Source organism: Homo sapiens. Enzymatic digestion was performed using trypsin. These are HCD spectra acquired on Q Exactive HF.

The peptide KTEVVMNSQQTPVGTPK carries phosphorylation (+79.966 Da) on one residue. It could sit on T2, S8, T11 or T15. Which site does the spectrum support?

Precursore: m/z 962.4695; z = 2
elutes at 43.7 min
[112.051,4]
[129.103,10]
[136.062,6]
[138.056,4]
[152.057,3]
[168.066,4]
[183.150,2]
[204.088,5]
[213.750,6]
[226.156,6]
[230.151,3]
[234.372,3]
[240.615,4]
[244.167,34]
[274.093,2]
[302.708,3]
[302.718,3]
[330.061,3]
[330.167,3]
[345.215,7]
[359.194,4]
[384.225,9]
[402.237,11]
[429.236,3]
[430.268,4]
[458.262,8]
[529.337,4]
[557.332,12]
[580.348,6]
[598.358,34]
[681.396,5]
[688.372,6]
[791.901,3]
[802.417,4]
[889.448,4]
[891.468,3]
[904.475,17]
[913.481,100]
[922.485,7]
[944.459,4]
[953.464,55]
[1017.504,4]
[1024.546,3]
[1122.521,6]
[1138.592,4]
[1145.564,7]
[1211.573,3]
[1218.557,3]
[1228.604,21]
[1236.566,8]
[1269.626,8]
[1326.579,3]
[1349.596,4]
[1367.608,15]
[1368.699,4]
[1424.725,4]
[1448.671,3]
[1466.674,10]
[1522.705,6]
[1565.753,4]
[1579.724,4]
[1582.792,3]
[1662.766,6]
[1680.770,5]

The signal assigned to b8+ at 889.448, b9+ at 1017.504 and b10+ at 1145.564 is compatible with T11 and not with S8. ion(s): y3+ at 345.215, y4+ at 402.237 and y6+ at 598.358 | fits: T11 | does not fit: T15. Fits T11, not T2: b5+ at 557.332, y12+ at 1367.608 and y13+ at 1466.674. The location is T11: KTEVVMNSQQT(+79.97)PVGTPK.

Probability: 0.99
Peak annotations:
129.103: y1-H2O+
226.156: y2-H2O+
230.151: b2+
244.167: y2+
330.167: int TEV
345.215: y3+
359.194: b3+
384.225: y4-H2O+
402.237: y4+
429.236: int TEVV
430.268: a4+
458.262: b4+
529.337: a5+
557.332: b5+
580.348: y6-H2O+
598.358: y6+
681.396: y7-H3PO4+
688.372: b6+
791.901: b15-H3PO4++
802.417: b7+
889.448: b8+
913.481: precursor-H3PO4++
953.464: precursor-H2O++
1017.504: b9+
1024.546: y10-H3PO4+
1122.521: y10+
1138.592: y11-H3PO4+
1145.564: b10+
1218.557: y11-H2O+
1228.604: b11-H3PO4+
1236.566: y11+
1269.626: y12-H3PO4+
1326.579: b11+
1349.596: y12-H2O+
1367.608: y12+
1368.699: y13-H3PO4+
1424.725: b13-H3PO4+
1448.671: y13-H2O+
1466.674: y13+
1522.705: b13+
1565.753: y14+
1579.724: b14+
1582.792: b15-H3PO4+
1662.766: b15-H2O+
1680.770: b15+